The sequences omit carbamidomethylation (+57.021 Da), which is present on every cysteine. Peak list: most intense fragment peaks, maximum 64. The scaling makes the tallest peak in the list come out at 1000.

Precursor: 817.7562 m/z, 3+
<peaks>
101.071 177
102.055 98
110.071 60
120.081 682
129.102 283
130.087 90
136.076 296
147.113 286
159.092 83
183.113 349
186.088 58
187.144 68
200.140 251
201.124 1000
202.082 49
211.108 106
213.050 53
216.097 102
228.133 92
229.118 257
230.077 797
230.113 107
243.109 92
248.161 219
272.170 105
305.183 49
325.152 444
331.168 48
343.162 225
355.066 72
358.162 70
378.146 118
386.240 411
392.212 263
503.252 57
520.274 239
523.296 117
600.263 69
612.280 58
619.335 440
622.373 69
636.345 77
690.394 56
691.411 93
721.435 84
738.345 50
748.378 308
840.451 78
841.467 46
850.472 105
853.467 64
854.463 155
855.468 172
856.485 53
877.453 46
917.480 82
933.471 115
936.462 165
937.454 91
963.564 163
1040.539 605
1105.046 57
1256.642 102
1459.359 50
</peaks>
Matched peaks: y1 +K 147.113, y4 +PAA 386.240, y5 +H 523.296, y6 +V 622.373, y7 +V 721.435, y8 +E 850.472, y9 +L 963.564, y16^2 840.451, b2 +EV 229.118, b3 +N 343.162, y1-H2O 129.102, y1-NH3 130.087, y2-H2O 200.140, b2-H2O 211.108, b3-H2O 325.152, a1 102.055, a2 201.124, int. GAT 230.113, imm H 110.071
Top candidate: EVNISNDGATIM[+15.9949]NLLEVVHPAAK
Probability correct: 90%
Modifications: oxidation on M12 | Chemical formula: C105H175N29O36S | Precursor error: -0.3 ppm | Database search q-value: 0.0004 | From protein: T-complex protein 1 subunit eta (Tb09.211.2570, Q38DP9) | Organism: Trypanosoma brucei | Neutral mass: 2450.247 Da | Stretches of unproven order: E1-V2, I4-D7, G8-L14, P20-A22

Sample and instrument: Biological source: Trypanosoma brucei. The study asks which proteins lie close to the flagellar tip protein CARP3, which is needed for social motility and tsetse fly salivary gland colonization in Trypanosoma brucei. Conditions of this sample: material: cells; time: bloodstream form. enzyme=trypsin. Acquisition instrument: Q Exactive. Peaks come from MaxQuant's processed lists, in which most multiply charged fragments are given as 1+.